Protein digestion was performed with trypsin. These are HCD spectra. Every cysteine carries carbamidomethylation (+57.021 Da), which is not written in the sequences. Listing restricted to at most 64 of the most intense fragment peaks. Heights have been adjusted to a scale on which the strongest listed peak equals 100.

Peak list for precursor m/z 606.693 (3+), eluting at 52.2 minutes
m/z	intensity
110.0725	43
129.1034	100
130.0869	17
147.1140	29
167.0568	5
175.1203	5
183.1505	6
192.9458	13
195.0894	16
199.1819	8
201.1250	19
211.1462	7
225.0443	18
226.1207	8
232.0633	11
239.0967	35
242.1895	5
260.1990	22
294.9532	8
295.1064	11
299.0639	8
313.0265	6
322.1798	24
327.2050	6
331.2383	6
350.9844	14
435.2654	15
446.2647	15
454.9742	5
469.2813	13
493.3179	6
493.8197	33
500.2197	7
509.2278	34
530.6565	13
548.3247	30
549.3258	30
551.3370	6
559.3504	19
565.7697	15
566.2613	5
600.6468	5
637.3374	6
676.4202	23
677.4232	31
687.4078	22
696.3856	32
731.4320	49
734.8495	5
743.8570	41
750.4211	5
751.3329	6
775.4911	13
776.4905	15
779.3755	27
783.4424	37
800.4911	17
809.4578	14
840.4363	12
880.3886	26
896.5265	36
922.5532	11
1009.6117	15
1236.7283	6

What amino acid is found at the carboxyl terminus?
K, that is, lysine.

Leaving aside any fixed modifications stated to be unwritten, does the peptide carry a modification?
Nope.

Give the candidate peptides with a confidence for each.
DLKPQNLLISHLGELK (prob. 99%)

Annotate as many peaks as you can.
ion	m/z
Imm-H	110.0725
y1-H2O	129.1034
y1-NH3	130.0869
y1	147.1140
a2	201.1250
y2-H2O	242.1895
y2	260.1990
y4	446.2647
int. QNLL	469.2813
y14^3	530.6565
y5	559.3504
y13^2	731.4320
y7	783.4424
b7	809.4578
y8	896.5265
y9	1009.6117